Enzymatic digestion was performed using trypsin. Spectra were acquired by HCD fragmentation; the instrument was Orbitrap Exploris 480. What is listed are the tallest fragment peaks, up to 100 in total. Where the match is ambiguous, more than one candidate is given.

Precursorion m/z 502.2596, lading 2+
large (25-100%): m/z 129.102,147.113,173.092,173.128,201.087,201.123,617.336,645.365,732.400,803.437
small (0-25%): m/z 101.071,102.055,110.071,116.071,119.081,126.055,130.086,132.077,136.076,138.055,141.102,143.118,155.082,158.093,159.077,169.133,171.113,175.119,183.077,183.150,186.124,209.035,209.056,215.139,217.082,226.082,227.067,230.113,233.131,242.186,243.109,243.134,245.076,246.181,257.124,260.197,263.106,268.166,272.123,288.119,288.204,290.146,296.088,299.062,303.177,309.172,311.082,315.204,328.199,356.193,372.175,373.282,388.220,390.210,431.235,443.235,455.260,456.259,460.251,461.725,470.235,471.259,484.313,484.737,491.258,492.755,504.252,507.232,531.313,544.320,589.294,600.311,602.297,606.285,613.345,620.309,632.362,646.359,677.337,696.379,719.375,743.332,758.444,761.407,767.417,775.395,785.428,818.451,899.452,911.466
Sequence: AEASTLQQR (99%)
Theoretical neutral mass: 1002.5094 Da | Precursor mass error: -4.8 ppm | Matched intensity: 32% | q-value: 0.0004 | Observed mass: 1002.505 Da
Fragment assignments:
- imm Q, 101.071
- imm E, 102.055
- y(1)-NH3+, 158.093
- a(2)+, 173.092
- y(1)+, 175.119
- b(2)-H2O+, 183.077
- b(2)+, 201.087
- b(3)+, 272.123
- int EAS, 288.119
- y(2)+, 303.177
- y(3)+, 431.235
- int TLQQ, 471.259
- y(4)+, 544.320
- y(5)+, 645.365
- y(6)+, 732.400
- y(7)-H2O+, 785.428
- y(7)+, 803.437